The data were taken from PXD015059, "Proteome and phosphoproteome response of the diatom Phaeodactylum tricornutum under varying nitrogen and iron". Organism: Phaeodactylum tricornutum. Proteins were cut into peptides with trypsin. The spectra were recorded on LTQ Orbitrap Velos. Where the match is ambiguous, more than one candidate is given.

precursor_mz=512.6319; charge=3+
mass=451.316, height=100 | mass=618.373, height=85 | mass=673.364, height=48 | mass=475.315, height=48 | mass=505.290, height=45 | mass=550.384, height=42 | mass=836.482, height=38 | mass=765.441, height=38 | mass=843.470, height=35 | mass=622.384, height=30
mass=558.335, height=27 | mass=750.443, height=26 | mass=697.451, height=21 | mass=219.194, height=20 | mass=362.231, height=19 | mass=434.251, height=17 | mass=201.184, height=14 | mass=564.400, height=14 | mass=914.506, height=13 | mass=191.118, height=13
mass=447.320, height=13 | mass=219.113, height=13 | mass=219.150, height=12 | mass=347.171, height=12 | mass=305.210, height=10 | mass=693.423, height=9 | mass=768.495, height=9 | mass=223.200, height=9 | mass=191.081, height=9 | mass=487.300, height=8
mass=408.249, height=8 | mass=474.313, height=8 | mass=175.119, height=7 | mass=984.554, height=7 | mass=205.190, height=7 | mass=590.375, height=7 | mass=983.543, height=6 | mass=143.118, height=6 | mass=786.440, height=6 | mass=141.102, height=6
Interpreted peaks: 175.119 [y1 +R], 487.300 [y4 +QLA], 558.335 [y5 +A], 673.364 [y6 +D], 786.440 [y7 +L], 843.470 [y8 +G], 914.506 [y9 +A], 362.231 [b1 +[iTRAQ8plex]-G], 475.315 [b2 +I], 622.384 [b3 +F], 693.423 [b4 +A], 750.443 [b5 +G], 447.320 [a2], 305.210 [cleaved tag]
Shortlist: {"[iTRAQ8plex]-GIFAGLDAQLAR": "99%"}
Molecular formula: C62[13C]7H114N19[15N]O19; Calculated monoisotopic mass: 1534.8774 Da; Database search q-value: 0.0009; Protein: Mitochondrial carrier protein (PHATR_5175, B5Y4P4); Protein positions: 149-160; Organism: Phaeodactylum tricornutum; Observed mass: 1534.874 Da; Residues whose order the peaks leave open: Q9-A11